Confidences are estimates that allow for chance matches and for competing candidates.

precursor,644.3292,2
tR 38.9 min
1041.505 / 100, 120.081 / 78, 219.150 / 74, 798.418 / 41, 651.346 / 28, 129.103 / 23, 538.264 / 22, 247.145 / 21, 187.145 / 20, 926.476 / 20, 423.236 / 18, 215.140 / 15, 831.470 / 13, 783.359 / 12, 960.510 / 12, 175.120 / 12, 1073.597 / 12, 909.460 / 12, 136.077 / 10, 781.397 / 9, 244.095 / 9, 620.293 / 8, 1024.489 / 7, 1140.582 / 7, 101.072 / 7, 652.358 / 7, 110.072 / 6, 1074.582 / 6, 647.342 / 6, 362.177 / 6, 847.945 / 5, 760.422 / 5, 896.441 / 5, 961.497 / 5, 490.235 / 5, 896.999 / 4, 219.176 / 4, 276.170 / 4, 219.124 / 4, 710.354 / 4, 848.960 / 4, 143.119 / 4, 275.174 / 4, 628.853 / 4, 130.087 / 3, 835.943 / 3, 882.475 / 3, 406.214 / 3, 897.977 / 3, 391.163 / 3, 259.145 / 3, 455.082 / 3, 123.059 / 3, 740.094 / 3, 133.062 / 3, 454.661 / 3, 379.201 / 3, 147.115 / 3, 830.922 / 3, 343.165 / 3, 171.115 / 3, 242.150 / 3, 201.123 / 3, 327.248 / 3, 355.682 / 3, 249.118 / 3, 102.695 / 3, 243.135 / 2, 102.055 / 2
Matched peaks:
m/z 175.120: y1 +R
m/z 276.170: y2 +T
m/z 423.236: y3 +F
m/z 538.264: y4 +D
m/z 651.346: y5 +L
m/z 798.418: y6 +F
m/z 926.476: y7 +Q
m/z 1041.505: y8 +D
m/z 1140.582: y9 +V
m/z 247.145: b2 +FV
m/z 362.177: b3 +D
m/z 490.235: b4 +Q
m/z 259.145: y2-NH3
m/z 406.214: y3-NH3
m/z 781.397: y6-NH3
m/z 909.460: y7-NH3
m/z 1024.489: y8-NH3
m/z 219.150: a2
m/z 244.095: int. DQ
m/z 343.165: int. VDQ
m/z 391.163: int. DQF
m/z 101.072: imm Q
m/z 120.081: imm F
Peptide call: FVDQFLDFTR
Certainty: 0.90
Chemical formula: C61H86N14O17
Calculated mass: 1286.6295 Da
Error: +11.1 ppm
Share of listed intensity explained: 65%
Bond coverage: 9 of 9
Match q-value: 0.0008
Source protein: Probable 6-oxopurine nucleoside phosphorylase (SAMN02745219_01221, A0A1M6EJX7)
Measured neutral mass: 1286.644 Da
Termini: one end was not made by the enzyme
Residues whose order the peaks leave open: none

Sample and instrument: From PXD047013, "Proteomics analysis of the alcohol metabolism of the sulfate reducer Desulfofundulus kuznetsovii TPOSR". Derived from Desulfofundulus sp. TPOSR. Sample conditions: strain: TPOSR (DSM 110707); genome: GCF_011393055.1; material: cells; treatment: lactate (20 mM) as electron donor; time: mid-exponential phase. Enzyme: trypsin. Peptides were fragmented with HCD and the spectra were recorded on Orbitrap Exploris 480.